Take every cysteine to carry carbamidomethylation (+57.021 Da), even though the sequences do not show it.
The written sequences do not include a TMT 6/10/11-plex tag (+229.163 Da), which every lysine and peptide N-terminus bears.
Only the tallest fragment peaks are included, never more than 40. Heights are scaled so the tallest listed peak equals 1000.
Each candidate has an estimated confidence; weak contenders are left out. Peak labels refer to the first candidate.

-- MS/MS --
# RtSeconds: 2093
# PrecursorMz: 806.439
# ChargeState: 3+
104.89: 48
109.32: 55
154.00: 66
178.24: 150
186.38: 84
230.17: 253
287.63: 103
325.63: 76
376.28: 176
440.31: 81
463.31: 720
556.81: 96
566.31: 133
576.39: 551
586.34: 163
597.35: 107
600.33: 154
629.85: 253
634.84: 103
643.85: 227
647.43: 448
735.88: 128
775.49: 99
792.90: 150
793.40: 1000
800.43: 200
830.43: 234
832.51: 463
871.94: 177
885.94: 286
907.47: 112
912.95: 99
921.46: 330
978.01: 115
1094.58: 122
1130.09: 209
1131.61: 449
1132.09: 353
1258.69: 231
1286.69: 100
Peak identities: y1 at 376.28 | y2 at 463.31 | y3 at 576.39 | y4 at 647.43 | y5 at 775.49 | y6 at 832.51 | y9 at 1131.61 | y9(2+) at 566.31 | b8(2+) at 556.81 | b9(2+) at 600.33 | b10 at 1286.69 | b10(2+) at 643.85 | b13(2+) at 793.40 | b15(2+) at 885.94 | b16(2+) at 921.46 | b17(2+) at 978.01 | b3-NH3 at 597.35 | b10-H2O(2+) at 634.84 | b16-NH3(2+) at 912.95 | a10 at 1258.69 | parent-H2O(3+) at 800.43 | cleaved tag at 230.17
Candidate peptides:
1. EVRPSVTNSSPSDGQALSK	0.99
Mods: only the fixed ones; Chemical formula: C96[13C]8H175N27[15N]2O36; Monoisotopic mass: 2416.2964 Da; Cleavages seen: 9 of 18; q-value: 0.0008; Protein: Long-chain-fatty-acid--CoA ligase ACSBG1 (ACSBG1, A0ABI7Z3X1); Position in protein: 104-122; Organism: Felis catus

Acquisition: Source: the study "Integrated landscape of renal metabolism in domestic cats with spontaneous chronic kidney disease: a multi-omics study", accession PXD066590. The sample was sourced from Felis catus. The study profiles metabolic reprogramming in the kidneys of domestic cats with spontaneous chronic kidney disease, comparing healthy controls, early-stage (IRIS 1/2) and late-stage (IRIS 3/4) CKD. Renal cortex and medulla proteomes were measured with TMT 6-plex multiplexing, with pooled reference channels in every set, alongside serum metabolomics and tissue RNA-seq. Protease for the digest: trypsin. Data acquired on Orbitrap Fusion Lumos.